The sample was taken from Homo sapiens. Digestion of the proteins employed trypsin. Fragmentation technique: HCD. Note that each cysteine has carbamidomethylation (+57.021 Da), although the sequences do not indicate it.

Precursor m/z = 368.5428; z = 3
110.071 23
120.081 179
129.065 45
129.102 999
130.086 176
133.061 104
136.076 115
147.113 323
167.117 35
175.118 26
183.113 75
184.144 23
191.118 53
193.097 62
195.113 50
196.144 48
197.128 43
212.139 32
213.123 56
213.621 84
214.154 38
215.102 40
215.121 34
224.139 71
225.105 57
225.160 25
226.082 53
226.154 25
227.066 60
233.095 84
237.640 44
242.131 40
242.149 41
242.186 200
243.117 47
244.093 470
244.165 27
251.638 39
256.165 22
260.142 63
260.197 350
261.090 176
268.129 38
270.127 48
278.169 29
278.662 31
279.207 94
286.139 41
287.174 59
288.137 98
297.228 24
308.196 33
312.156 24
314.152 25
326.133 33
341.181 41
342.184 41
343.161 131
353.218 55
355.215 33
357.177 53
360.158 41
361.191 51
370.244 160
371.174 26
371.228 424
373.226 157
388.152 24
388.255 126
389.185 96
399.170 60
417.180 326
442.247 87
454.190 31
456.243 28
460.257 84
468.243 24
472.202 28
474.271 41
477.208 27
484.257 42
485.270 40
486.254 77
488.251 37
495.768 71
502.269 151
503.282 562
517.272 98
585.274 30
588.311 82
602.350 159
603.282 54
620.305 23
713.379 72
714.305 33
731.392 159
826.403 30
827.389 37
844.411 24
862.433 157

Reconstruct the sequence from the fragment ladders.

Precursor m/z = 368.5428, charge = 3+, neutral mass = 1102.607 Da.

Take water plus a proton (19.018) as the start and read the y series from the C-terminus:
y1 147.113: +128.095 = K
y2 260.197: +113.084 = L/I
y3 388.255: +128.058 = Q
y4 503.282: +115.027 = D
y5 602.350: +99.068 = V
y6 731.392: +129.042 = E
y7 862.433: +131.041 = M
From the last y ion to the intact peptide (MH+): 241.18 = possibly K + L/I

b series, N-terminal end first, starting from the mass of a proton (1.007):
b2 242.186: +241.179 = possibly K + L/I
b3 373.226: +131.040 = M
b4 502.269: +129.043 = E

The steps fix [gap 241.179]MEVDQLK, where a mass stands for residues that they leave open. Any L could be I.

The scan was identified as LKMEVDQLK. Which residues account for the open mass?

241.179 Da is LK, whose residues add up to 241.179.
Its calculated mass is 1102.606 Da, and the precursor gives 1102.607.

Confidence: very strong
Ion assignments: 129.102 -> y_1-18 | 503.282 -> y_4 | 371.228 -> y_3-17 | 260.197 -> y_2 | 147.113 -> y_1 | 242.186 -> b_2 | 130.086 -> y_1-17 | 370.244 -> y_3-18 | 731.392 -> y_6 | 602.350 -> y_5 | 862.433 -> y_7 | 373.226 -> b_3 | 502.269 -> b_4 | 343.161 -> int(VDQ) | 388.255 -> y_3 | 389.185 -> int(KME) | 486.254 -> y_4-17 | 713.379 -> y_6-18 | 495.768 -> y_8(2+) | 357.177 -> int(DQL) | 484.257 -> b_4-18 | 474.271 -> a_4 | 360.158 -> int(MEV) | 485.270 -> y_4-18 | 251.638 -> b_4(2+) | 488.251 -> int(KMEV) | 827.389 -> b_7-17 | 355.215 -> b_3-18 | 472.202 -> int(EVDQ) | 456.243 -> int(VDQL) | 371.174 -> int(KME-18) | 225.160 -> b_2-17